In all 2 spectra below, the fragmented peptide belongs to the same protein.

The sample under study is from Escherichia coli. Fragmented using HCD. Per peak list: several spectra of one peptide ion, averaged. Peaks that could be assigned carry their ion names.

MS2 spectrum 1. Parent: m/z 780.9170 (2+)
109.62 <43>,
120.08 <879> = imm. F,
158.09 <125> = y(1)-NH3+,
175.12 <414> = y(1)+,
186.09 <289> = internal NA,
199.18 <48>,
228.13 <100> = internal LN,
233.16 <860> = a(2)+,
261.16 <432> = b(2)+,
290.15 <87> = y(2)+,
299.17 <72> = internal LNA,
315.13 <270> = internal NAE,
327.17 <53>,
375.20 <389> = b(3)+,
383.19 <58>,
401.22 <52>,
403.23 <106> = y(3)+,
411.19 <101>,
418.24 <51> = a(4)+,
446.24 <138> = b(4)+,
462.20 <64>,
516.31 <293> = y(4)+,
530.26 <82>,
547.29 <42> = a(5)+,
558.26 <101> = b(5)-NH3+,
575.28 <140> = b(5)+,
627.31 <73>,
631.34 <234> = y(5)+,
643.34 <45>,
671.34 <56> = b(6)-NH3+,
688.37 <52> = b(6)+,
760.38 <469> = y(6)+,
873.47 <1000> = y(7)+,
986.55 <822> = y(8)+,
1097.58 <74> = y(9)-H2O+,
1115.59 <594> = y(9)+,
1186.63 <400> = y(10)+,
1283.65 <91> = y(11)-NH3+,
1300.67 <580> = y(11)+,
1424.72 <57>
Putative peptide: FLNAEIIEDILDR (confidence 99%)

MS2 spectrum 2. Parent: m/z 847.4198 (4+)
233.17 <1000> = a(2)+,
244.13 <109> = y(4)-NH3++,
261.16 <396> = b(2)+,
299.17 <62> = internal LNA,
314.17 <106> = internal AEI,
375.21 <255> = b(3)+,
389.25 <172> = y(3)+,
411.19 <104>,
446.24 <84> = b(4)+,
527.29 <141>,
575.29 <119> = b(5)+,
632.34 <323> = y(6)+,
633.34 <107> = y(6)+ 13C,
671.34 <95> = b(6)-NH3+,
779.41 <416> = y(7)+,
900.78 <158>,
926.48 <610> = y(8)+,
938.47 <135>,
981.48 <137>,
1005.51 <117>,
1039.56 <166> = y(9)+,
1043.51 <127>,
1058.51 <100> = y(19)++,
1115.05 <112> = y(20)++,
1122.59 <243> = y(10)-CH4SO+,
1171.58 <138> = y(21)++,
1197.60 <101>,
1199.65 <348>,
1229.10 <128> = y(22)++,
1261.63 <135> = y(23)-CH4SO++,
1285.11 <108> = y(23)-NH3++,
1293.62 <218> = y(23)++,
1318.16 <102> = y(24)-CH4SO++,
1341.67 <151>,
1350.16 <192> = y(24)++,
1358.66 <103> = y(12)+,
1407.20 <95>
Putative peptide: FLNAEIIEDILDRTAAQDGDM(ox)IFFGADNKK (confidence 99%)

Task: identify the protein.
Aspartate--tRNA ligase (aspS, P21889).

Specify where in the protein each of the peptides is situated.
FLNAEIIEDILDR (371-383), FLNAEIIEDILDRTAAQDGDMIFFGADNKK (371-400).

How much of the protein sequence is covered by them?
They cover 30 of 590 residues (5%).